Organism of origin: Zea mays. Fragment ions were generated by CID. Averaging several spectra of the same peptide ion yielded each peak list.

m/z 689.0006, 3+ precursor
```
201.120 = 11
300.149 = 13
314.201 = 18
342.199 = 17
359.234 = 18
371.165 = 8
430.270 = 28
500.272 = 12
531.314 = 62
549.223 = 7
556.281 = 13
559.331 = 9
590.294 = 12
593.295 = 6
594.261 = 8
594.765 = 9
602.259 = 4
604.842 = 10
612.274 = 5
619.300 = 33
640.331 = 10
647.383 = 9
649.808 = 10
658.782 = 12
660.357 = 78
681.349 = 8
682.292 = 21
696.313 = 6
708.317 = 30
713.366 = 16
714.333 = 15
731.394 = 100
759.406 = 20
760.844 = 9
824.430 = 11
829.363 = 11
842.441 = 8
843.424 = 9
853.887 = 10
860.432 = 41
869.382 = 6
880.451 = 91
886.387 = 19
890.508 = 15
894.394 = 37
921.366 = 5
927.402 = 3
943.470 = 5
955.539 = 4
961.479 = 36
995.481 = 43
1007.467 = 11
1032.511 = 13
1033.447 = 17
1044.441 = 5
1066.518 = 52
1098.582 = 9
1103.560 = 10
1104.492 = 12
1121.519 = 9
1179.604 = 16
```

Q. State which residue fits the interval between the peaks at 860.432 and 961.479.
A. With a residue mass of 101.048, threonine (T) matches the gap of 101.047.

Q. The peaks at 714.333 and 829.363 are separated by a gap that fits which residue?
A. With a residue mass of 115.027, aspartate (D) matches the gap of 115.030.

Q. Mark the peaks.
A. 359.234 -> y(3) +ALR, 430.270 -> y(4) +A, 531.314 -> y(5) +T, 660.357 -> y(6) +E, 731.394 -> y(7) +A, 860.432 -> y(8) +E, 961.479 -> y(9) +T, 1032.511 -> y(10) +A, 590.294 -> y(11)²⁺ +F, 342.199 -> b(3) +LLD, 714.333 -> b(6) +WGE, 829.363 -> b(7) +D, 886.387 -> b(8) +G, 1033.447 -> b(9) +F, 1104.492 -> b(10) +A, 943.470 -> y(9)-H2O, 760.844 -> y(15)-NH3²⁺, 314.201 -> a(3)

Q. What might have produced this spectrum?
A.
  LLDWGEDGFATEAETAALR: near certain, 99%

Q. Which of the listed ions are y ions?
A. y3, y4, y5, y6, y7, y8, y9, y10 and y11.

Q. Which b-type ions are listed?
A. b3, b6, b7, b8, b9 and b10.

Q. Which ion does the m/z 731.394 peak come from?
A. The identity of the m/z 731.394 peak is y(7): the last 7 residues (AETAALR), charge 1+.

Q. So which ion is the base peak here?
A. The peak at m/z 731.394 is assigned to y(7), which represents the last 7 residues (AETAALR), charge 1+.